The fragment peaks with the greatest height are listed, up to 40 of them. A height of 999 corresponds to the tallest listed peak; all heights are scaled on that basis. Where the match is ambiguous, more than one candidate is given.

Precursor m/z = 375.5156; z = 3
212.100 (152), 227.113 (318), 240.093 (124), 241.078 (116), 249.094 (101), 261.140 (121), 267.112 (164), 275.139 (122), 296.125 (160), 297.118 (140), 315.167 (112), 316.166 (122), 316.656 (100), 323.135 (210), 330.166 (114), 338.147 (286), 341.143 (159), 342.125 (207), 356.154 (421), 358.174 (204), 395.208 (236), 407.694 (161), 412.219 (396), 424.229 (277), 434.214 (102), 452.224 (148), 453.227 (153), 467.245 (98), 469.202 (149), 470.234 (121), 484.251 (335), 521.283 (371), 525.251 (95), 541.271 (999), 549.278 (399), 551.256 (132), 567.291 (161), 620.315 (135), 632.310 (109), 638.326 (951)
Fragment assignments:
227.113,y2
241.078,b2-NH3
315.167,internal GKE
338.147,y3-H2O
341.143,b3-H2O
342.125,b3-NH3
356.154,y3
412.219,internal PGKE
434.214,y8^2
452.224,internal GKEH
469.202,b4-H2O
484.251,y4
541.271,y5
549.278,internal PGKEH
620.315,y6-H2O
638.326,y6
Top hit: QETQPGKEHA
Chance of being right: 0.99
PTMs: none
Molecular formula: C46H73N15O18
Theoretical neutral mass: 1123.5258 Da
Share of listed intensity explained: 58%
Backbone bonds with an ion: 6 of 9
Source protein: NADPH-dependent aldehyde reductase 1, chloroplastic-like (LOC101506833, A0A1S2XVM2)
Taxon: Cicer arietinum
Neutral mass: 1123.525 Da
Specificity: one end was not made by the enzyme
Residues whose order the peaks leave open: Q1-E2, T3-Q4, H9-A10

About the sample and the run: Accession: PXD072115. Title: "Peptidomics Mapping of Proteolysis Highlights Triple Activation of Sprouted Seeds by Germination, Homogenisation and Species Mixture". The instrument used was timsTOF Pro.